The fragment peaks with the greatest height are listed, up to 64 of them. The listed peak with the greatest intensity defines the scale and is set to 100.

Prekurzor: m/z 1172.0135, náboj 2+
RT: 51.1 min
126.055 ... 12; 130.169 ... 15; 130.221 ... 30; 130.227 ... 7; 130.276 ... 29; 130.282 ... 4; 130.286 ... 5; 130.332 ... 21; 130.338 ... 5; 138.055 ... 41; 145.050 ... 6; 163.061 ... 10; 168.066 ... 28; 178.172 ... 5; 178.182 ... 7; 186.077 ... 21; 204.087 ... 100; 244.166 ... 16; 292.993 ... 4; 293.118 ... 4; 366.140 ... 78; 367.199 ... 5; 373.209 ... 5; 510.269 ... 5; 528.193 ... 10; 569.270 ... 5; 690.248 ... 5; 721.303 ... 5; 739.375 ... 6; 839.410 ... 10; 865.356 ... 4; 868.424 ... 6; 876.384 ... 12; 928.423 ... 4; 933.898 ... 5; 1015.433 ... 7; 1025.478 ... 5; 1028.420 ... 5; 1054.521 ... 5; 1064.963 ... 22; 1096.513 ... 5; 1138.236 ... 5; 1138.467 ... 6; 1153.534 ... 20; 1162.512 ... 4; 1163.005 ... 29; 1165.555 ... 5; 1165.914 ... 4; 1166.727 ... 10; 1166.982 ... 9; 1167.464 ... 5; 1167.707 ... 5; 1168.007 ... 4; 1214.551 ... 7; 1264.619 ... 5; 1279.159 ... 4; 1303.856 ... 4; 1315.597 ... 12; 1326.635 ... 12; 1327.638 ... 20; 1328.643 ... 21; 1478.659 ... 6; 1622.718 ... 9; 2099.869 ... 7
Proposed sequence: VDVYDEGSYTC[Carbamidomethyl]SVQ[Deamidated]TQHEPK
ID confidence: 0.98
Chemical formula: C99H147N25O39S
Calculated monoisotopic mass: 2342.0009 Da
Precursor error: +4.9 ppm
Share of listed intensity explained: 22%
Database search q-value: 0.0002
Order not shown by the fragments: V1-D2, G7-S8, S12-V13, T15-Q16, P19-K20
Peak assignments: 244.17 (y2) | 373.21 (y3) | 510.27 (y4) | 739.38 (y6) | 868.42 (y7) | 1054.52 (y9) | 1214.55 (y10) | 1315.60 (y11) | 1478.66 (y12) | 1622.72 (y14) | 876.38 (y15^2) | 933.90 (y16^2) | 1015.43 (y17^2) | 1064.96 (y18^2) | 721.30 (b6) | 865.36 (b8) | 1028.42 (b9) | 2099.87 (b18) | 1163.01 (prec-H2O^2)

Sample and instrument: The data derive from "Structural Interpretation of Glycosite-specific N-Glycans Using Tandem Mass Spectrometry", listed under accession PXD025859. The digestion used trypsin. The instrument was Orbitrap Fusion Lumos, and the fragmentation method was HCD.